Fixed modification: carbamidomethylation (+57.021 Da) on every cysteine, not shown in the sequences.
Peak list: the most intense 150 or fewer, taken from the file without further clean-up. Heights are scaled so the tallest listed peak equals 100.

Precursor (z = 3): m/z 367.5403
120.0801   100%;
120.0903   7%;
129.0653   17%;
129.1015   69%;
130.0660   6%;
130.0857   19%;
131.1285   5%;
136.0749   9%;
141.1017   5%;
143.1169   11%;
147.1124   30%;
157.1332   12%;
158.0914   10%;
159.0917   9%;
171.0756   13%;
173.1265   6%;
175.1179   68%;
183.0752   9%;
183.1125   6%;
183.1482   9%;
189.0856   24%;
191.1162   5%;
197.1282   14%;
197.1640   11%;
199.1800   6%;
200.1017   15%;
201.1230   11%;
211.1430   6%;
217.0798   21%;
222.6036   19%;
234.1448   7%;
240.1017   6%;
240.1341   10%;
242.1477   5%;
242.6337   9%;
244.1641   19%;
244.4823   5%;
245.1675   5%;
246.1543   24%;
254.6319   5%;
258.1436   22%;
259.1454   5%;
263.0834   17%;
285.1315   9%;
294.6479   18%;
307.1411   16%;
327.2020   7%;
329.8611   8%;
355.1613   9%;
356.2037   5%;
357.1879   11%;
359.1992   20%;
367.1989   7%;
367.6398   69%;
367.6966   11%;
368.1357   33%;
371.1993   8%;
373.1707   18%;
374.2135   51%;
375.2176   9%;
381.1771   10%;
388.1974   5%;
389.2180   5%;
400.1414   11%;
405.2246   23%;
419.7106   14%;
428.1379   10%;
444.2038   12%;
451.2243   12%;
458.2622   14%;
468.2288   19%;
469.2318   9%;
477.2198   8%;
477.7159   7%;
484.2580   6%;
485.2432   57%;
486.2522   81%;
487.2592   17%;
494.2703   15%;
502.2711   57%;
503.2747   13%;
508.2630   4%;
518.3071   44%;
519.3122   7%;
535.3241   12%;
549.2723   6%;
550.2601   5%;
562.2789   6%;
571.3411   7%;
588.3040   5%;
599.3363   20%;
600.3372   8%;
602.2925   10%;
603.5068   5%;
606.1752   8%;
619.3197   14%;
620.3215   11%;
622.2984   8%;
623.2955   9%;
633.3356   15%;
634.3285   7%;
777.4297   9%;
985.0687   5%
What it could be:
1) KEDLLQQAR (high, 99%)
Backbone bonds with an ion: 7 of 8
Source protein: SWI/SNF-related matrix-associated actin-dependent regulator of chromatin subfamily A containing DEAD/H box 1 homolog (smrd-1, G5EDG2)
Taxon: Caenorhabditis elegans
Observed mass: 1099.599 Da
Order not shown by the fragments: K1-E2
Peak identities:
y1-NH3: 158.0914
y1: 175.1179
b2-H2O: 240.1341
y2: 246.1543
b2: 258.1436
b2 isotope: 259.1454
b3-H2O: 355.1613
y3-H2O: 356.2037
y3-NH3: 357.1879
b3: 373.1707
y3: 374.2135
y3 isotope: 375.2176
a4: 458.2622
y4-H2O: 484.2580
y4-NH3: 485.2432
b4: 486.2522
b4 isotope: 487.2592
y4: 502.2711
y4 isotope: 503.2747
a5: 571.3411
b5: 599.3363
b5 isotope: 600.3372

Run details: The sample under study is from Caenorhabditis elegans. The sample: material: embryos; treatment: heat stress (26 °C); extract: GFP-Trap immunoprecipitation. The proteins underwent trypsin digestion. Run on Orbitrap Exploris 480, fragmented with HCD.